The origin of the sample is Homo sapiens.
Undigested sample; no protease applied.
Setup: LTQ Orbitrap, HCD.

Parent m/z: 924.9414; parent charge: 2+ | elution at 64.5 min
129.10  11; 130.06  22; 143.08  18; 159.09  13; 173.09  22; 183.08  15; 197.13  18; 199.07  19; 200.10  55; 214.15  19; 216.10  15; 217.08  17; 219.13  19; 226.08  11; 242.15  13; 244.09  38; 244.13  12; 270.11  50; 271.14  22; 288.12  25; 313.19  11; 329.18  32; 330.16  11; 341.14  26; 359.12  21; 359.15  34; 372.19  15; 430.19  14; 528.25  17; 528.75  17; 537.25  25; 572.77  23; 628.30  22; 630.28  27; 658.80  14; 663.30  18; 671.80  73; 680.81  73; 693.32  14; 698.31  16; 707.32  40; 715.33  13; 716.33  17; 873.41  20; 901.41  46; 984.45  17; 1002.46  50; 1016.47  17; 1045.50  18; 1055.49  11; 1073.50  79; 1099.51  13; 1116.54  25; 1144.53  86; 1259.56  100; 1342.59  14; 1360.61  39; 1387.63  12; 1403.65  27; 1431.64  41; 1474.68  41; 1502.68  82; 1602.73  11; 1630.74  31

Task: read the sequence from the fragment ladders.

The neutral mass calculated from the precursor m/z 924.9414 and charge 2+ is 1847.868 Da.

Series: b; read from: N-terminus; start: a proton (1.007):
b2 244.09: +243.08 = maybe D + Q, or E + N, or G + W; order not shown
b3 359.12: +115.03 = D
b5 628.30: +269.18 = maybe L/I + R; order not shown
b6 715.33: +87.03 = S
b7 901.41: +186.08 = W
b8 1002.46: +101.05 = T
b9 1073.50: +71.04 = A
b10 1144.53: +71.03 = A
b11 1259.56: +115.03 = D
b12 1360.61: +101.05 = T
b13 1431.64: +71.03 = A
b14 1502.68: +71.04 = A
b15 1630.74: +128.06 = Q
From the final b ion to the whole peptide (MH+ minus water): 200.12 = maybe L/I + S, or T + V; order not shown

Partial sequence: [gap 243.08]D[gap 269.18]SWTAADTAAQ[gap 200.12].

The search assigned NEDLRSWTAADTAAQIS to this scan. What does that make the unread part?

NE weighs 243.086, for the gap of 243.08.
LR weighs 269.185, for the gap of 269.18.
IS weighs 200.116, for the gap of 200.12.
The whole peptide comes to 1847.865 Da, against 1847.868 measured.

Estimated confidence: high
Peak identities: 143.08 internal AA; 159.09 imm(W); 173.09 internal TA; 199.07 internal DT-H2O; 200.10 internal AQ; 214.15 internal QI-CO; 216.10 a2; 217.08 internal DT; 219.13 y2; 226.08 b2-H2O; 242.15 internal QI; 244.09 b2; 244.13 internal TAA; 270.11 internal ADT-H2O; 271.14 internal AAQ; 288.12 internal ADT; 313.19 internal AQI; 329.18 y3-H2O; 330.16 y3-NH3; 359.12 b3; 359.15 internal TAAD; 372.19 internal TAAQ; 528.25 b9-H2O++; 528.75 b9-H2O++ isotope; 537.25 b9++; 572.77 b10++; 628.30 b5; 630.28 b11++; 671.80 b12-H2O++; 680.81 b12++; 698.31 b6-NH3; 707.32 b13-H2O++; 715.33 b6; 716.33 b13++; 873.41 a7; 901.41 b7; 984.45 b8-H2O; 1002.46 b8; 1045.50 a9; 1055.49 b9-H2O; 1073.50 b9; 1116.54 a10; 1144.53 b10; 1259.56 b11; 1342.59 b12-H2O; 1360.61 b12; 1403.65 a13; 1431.64 b13; 1474.68 a14; 1502.68 b14; 1630.74 b15